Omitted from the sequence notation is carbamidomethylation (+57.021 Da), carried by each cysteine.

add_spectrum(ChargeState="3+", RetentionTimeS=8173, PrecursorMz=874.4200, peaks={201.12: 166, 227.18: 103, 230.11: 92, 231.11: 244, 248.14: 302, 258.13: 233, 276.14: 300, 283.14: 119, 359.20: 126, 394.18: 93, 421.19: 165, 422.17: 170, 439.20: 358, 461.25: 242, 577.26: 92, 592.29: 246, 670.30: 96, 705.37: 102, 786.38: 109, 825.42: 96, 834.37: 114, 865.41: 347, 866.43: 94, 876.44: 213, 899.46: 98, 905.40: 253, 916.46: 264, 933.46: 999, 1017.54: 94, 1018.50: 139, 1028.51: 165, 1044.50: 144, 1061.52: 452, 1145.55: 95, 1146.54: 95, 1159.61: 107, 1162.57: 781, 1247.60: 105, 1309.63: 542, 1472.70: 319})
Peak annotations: 201.12 is a2, 230.11 is int. TQ, 248.14 is int. QF-CO, 276.14 is int. QF, 439.20 is int. QFY, 461.25 is y4, 592.29 is y5, 705.37 is y6, 865.41 is y15-H2O²⁺, 876.44 is y8, 933.46 is y9, 1044.50 is y10-NH3, 1061.52 is y10, 1145.55 is y11-NH3, 1146.54 is y11-NH3 isotope, 1162.57 is y11, 1309.63 is y12, 1472.70 is y13
Leading candidate: [Acetyl]-VSSTWDRQFYFTQGGNLMSQAR
Confidence: highly likely, 90%
Monoisotopic mass: 2620.2129 Da; Intensity explained: 65%; Measured neutral mass: 2620.238 Da

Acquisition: The sample was sourced from Homo sapiens. The sample: material: colon mucosa biopsy (sigmoid); clinical group: ulcerative colitis (non-inflamed tissue); method: nanoLC C18, Q Exactive Plus, positive DDA, label-free. Fragmented using HCD.